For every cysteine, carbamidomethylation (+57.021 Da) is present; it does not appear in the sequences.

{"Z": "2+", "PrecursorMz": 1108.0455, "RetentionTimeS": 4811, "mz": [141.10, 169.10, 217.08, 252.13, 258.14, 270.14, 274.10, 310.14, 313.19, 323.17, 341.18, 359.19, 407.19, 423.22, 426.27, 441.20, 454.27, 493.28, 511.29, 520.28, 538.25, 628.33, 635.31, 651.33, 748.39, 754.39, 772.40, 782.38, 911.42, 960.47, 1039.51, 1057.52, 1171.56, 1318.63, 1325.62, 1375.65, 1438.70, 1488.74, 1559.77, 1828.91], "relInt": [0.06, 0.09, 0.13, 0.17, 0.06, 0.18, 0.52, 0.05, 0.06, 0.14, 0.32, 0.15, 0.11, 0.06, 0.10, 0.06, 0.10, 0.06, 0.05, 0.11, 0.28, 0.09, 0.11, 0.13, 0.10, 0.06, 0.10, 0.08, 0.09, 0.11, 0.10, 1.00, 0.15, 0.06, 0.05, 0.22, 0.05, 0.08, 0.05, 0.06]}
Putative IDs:
* TDGLPATALGFNPPDLDIMEK, strong, 90%
Modifications: none
Formula: C98H155N23O33S
Calculated monoisotopic mass: 2214.0878 Da
Precursor mass error: -5.1 ppm
Explained intensity: 81%
Bond coverage: 14 of 20
Protein match: Sarcoplasmic/endoplasmic reticulum calcium ATPase 3 (ATP2A3, Q93084)
Protein positions: 799-819
Species: Homo sapiens
Stretches of unproven order: T1-D2, P5-T7, P14-D15, M19-K21
Ion assignments:
ion	m/z
internal PA-CO	141.10
internal PA	169.10
b2+	217.08
internal PAT-H2O	252.13
y2-H2O+	258.14
internal PAT	270.14
b3+	274.10
internal PPD	310.14
internal PATA	341.18
y3+	407.19
internal PPDL	423.22
internal PDLD	441.20
internal PATAL	454.27
internal PATALG	511.29
y4+	520.28
internal PPDLD	538.25
y5+	635.31
internal PPDLDI	651.33
y6+	748.39
y8+	960.47
y9-H2O+	1039.51
y9+	1057.52
y10+	1171.56
y11+	1318.63
y12+	1375.65
y13+	1488.74
y14+	1559.77
y17+	1828.91

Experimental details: Biological source: Homo sapiens. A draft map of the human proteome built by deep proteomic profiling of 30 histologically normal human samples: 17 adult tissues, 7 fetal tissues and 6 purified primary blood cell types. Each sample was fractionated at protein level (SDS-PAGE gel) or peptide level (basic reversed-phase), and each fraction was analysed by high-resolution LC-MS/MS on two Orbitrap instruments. Sample conditions: clinical group: histologically normal; time: adult; material: B cells; extract: basic reversed-phase peptide fractionation; method: basic reversed-phase fractionation, LTQ Orbitrap Elite; fraction: 17. The spectra were recorded with HCD fragmentation.